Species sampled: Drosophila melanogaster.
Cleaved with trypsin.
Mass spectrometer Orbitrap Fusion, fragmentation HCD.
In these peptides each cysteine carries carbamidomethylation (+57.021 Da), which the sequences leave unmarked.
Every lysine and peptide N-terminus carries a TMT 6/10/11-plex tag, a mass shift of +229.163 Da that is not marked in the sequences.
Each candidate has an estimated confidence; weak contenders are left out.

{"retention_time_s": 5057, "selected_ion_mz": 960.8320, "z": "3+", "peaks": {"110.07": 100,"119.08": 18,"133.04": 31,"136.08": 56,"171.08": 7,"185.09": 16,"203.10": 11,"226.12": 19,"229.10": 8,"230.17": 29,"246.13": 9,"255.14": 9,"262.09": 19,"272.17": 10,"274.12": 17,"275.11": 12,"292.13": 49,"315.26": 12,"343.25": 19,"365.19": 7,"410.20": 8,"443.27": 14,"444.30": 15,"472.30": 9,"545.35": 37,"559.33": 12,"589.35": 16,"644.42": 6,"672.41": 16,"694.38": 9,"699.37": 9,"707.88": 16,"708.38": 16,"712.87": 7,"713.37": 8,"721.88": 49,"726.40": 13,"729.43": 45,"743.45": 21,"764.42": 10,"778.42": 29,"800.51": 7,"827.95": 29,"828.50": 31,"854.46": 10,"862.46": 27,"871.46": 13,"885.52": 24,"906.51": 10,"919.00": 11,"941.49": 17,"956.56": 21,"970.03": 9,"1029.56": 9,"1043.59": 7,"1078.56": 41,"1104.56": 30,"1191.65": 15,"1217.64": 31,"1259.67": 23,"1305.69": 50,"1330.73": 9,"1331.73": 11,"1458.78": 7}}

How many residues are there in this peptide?
The peptide is 24 residues long.

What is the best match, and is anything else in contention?
LESLGVGASTDYQIIYSQHGFLPR (probable)

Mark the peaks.
110.07 -> H immonium | 136.08 -> Y immonium | 230.17 -> tag ion | 255.14 -> y2-NH3 | 272.17 -> y2 | 315.26 -> a1 | 343.25 -> b1 | 444.30 -> a2 | 472.30 -> b2 | 559.33 -> b3 | 589.35 -> y5 | 644.42 -> a4 | 672.41 -> b4 | 726.40 -> y6 | 729.43 -> b5 | 800.51 -> a6 | 828.50 -> b6 | 854.46 -> y7 | 885.52 -> b7 | 941.49 -> y8 | 956.56 -> b8 | 1043.59 -> b9 | 1104.56 -> y9 | 1217.64 -> y10 | 1259.67 -> b11 | 1330.73 -> y11 | 1331.73 -> y11 M+1 | 1458.78 -> y12

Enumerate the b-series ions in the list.
b1, b2, b3, b4, b5, b6, b7, b8, b9 and b11.

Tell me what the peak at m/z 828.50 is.
m/z 828.50 represents b6, namely the first 6 residues (LESLGV), charge 1+.

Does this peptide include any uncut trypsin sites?
None present.

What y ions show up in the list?
y2, y5, y6, y7, y8, y9, y10, y11 and y12.